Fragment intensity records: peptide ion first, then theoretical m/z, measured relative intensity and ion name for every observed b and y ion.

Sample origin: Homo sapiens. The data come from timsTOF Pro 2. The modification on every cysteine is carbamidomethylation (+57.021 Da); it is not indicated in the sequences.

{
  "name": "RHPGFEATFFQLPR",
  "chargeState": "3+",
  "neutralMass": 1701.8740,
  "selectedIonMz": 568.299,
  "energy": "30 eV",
  "ions": [[362.680, 7720, "b6(2+)"], [398.198, 10000, "b7(2+)"], [448.242, 6304, "b4"], [513.314, 7012, "y4"], [595.310, 7935, "b5"], [660.383, 5708, "y5"], [724.353, 6577, "b6"], [795.390, 6631, "b7"], [807.451, 4348, "y6"], [896.437, 3860, "b8"], [908.499, 6250, "y7"], [979.536, 4077, "y8"], [1108.579, 5054, "y9"]]
}

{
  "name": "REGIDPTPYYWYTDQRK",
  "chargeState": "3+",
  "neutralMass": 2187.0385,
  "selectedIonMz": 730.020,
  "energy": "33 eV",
  "ions": [[431.272, 2917, "y3"], [546.299, 5376, "y4"], [571.283, 2852, "b5"], [647.347, 5967, "y5"], [689.825, 5674, "b11(2+)"], [710.338, 3508, "y10(2+)"], [769.384, 10000, "b7"], [771.357, 4590, "b12(2+)"], [810.410, 5083, "y6"], [923.444, 2361, "y14(2+)"], [996.490, 3442, "y7"], [1029.500, 3147, "b9"], [1159.553, 2820, "y8"], [1192.563, 2032, "b10"], [1322.616, 4624, "y9"]]
}

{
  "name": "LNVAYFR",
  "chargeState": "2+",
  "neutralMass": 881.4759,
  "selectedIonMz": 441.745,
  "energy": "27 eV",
  "ions": [[228.134, 6719, "b2"], [322.187, 3845, "y2"], [327.203, 4102, "b3"], [485.251, 7129, "y3"], [556.288, 5591, "y4"], [655.356, 4614, "y5"], [769.399, 10000, "y6"]]
}